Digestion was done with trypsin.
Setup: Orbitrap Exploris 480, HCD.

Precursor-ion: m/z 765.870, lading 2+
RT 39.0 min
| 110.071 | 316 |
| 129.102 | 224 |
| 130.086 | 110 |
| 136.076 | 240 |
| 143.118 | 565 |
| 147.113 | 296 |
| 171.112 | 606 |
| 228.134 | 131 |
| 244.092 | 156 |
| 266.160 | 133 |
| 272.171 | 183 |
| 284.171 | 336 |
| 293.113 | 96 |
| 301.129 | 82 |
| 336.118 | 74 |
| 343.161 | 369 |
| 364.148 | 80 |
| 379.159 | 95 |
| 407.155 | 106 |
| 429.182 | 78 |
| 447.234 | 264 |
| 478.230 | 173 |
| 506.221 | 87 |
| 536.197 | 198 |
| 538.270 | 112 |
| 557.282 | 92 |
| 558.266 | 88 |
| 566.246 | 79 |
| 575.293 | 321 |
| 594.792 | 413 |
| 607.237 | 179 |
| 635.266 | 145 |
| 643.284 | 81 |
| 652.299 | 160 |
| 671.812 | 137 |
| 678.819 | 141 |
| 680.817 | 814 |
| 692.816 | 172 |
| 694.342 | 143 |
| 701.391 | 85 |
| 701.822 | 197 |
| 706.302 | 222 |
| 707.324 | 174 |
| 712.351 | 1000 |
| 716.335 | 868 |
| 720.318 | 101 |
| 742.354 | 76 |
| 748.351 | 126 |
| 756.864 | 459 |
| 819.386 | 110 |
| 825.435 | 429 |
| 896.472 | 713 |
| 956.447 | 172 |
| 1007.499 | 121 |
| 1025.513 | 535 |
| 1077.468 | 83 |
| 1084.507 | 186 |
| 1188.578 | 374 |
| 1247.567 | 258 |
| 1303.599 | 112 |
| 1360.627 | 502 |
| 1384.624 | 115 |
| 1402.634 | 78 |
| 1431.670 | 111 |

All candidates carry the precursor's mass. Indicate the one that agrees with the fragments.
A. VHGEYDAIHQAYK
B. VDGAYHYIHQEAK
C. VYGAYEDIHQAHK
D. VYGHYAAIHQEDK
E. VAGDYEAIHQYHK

Candidate E: VAGDYEAIHQYHK. How many b and y ions does each candidate match? 5 for A, 11 for B, 7 for C, 5 for D and 27 for E.

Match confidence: 0.99
Peaks accounted for:
- immonium H, 110.071
- y1-18, 129.102
- y1-17, 130.086
- immonium Y, 136.076
- a2, 143.118
- y1, 147.113
- b2, 171.112
- b3, 228.134
- internal AGD, 244.092
- y2-18, 266.160
- y2, 284.171
- internal YE, 293.113
- internal YH, 301.129
- internal GDY, 336.118
- b4, 343.161
- internal YEA, 364.148
- internal AGDY, 407.155
- y3, 447.234
- a5, 478.230
- b5, 506.221
- y4-18, 557.282
- y4-17, 558.266
- internal HQYH, 566.246
- y4, 575.293
- y9^2, 594.792
- b6, 635.266
- y11-18^2, 671.812
- y11^2, 680.817
- b12^2, 692.816
- b7, 706.302
- y12-18^2, 707.324
- y5, 712.351
- y12^2, 716.335
- p-18^2, 756.864
- b8, 819.386
- y6, 825.435
- y7, 896.472
- b9, 956.447
- y8-18, 1007.499
- y8, 1025.513
- b10, 1084.507
- y9, 1188.578
- b11, 1247.567
- y10, 1303.599
- y11, 1360.627
- b12, 1384.624
- y12, 1431.670